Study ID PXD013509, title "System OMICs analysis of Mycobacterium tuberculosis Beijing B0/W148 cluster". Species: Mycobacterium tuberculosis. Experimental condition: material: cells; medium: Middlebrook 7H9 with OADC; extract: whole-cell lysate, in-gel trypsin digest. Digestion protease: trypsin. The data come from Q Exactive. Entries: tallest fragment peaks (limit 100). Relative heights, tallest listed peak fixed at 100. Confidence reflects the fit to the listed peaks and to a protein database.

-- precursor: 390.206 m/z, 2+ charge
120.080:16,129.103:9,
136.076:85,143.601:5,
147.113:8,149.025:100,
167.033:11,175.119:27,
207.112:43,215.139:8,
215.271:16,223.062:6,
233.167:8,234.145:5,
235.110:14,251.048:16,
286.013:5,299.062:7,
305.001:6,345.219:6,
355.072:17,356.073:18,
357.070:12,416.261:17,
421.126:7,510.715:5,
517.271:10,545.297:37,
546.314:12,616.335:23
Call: YAEAGIR
Assignment confidence: 99%
PTMs: none | Intensity explained: 45% | Source protein: Propanal dehydrogenase (CoA-propanoylating) (hsaG, P9WQH3) | Position in protein: 88-94 | Taxon: Mycobacterium tuberculosis | Neutral mass: 778.397 Da | Order taken from the database: G5-I6
Fragment assignments: 175.119 is y1, 345.219 is y3, 416.261 is y4, 545.297 is y5, 616.335 is y6, 235.110 is b2, 207.112 is a2, 136.076 is immonium Y